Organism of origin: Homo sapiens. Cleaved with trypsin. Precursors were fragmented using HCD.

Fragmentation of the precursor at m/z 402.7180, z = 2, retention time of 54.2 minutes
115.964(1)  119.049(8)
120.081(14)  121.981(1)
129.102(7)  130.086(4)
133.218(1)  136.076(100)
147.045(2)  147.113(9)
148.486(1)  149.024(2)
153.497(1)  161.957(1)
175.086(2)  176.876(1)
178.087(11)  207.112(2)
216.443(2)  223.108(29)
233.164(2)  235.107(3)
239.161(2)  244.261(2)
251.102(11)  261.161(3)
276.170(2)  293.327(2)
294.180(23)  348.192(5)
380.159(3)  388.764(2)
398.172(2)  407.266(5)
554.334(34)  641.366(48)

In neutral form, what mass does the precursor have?
Neutral mass: 803.421 Da; formula: (m/z − 1.00728) × 2.

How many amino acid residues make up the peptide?
The peptide has 6 residues.

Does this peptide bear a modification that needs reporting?
None.

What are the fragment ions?
147.113 y1 +K
294.180 y2 +F
407.266 y3 +L
554.334 y4 +F
641.366 y5 +S
251.102 b2 +YS
398.172 b3 +F
129.102 y1-H2O
130.086 y1-NH3
276.170 y2-H2O
380.159 b3-H2O
223.108 a2
207.112 internal-SF-CO
233.164 internal-FL-CO
235.107 internal-SF
261.161 internal-FL
348.192 internal-SFL
120.081 F immonium
136.076 Y immonium

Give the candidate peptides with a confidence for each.
1) YSFLFK 98%

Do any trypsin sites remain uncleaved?
Zero missed sites.